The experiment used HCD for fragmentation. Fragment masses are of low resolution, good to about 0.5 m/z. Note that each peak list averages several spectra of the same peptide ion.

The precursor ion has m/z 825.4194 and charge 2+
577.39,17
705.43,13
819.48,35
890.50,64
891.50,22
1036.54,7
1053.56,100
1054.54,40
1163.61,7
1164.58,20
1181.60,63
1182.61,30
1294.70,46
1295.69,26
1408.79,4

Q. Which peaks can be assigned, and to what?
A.
577.39: y4
705.43: y5
819.48: y6
890.50: y7
891.50: y7 13C
1036.54: y8-NH3
1053.56: y8
1054.54: y8 13C
1163.61: y9-H2O
1164.58: y9-NH3
1181.60: y9
1182.61: y9 13C
1294.70: y10
1295.69: y10 13C

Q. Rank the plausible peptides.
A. ELILQYANQLC(cam)ER
Estimated probability: 99%

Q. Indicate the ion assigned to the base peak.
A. The peak at m/z 1053.56 is y8: the last 8 residues (YANQLCER), charge 1+.